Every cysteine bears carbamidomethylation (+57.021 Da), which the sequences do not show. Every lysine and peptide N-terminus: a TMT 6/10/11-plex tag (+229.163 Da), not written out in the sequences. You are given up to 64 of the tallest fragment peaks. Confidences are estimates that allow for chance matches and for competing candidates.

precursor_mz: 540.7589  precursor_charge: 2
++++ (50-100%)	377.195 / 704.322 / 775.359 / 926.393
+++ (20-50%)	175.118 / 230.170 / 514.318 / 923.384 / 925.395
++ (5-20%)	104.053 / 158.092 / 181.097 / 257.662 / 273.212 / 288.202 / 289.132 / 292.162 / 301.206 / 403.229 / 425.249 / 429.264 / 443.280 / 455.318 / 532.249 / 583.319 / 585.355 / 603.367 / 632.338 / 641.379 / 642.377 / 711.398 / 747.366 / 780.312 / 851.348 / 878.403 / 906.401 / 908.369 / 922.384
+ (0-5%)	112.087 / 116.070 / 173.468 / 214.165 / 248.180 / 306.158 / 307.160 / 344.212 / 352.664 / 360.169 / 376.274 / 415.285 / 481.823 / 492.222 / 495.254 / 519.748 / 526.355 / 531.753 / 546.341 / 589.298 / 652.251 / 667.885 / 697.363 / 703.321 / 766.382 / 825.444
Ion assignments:
y1 175.118
y2 306.158
y3 377.195
y4 492.222
y5 652.251
y6 780.312
b1 301.206
b2 429.264
b3 589.298
b4 704.322
b5 775.359
b6 906.401
y1-17 158.092
y2-17 289.132
y3-17 360.169
a1 273.212
a5 747.366
a6 878.403
precursor-18^2 531.753
precursor-17^2 532.249
imm M 104.053
imm R-17 112.087
cleaved tag 230.170
Candidates, best first:
#1 AQCDAMR (prob. 0.99)
Chemical formula: C39[13C]4H74N13[15N]O14S2
From protein: Annexin (CTHT_0042110, G0SAF7)
Location: 461-467
Species: Chaetomium thermophilum

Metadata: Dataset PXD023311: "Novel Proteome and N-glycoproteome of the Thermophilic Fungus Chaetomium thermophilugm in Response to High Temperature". Species sampled: Thermochaetoides thermophila. Digestion: trypsin. Instrument used: Q Exactive Plus. Fragmentation used: HCD.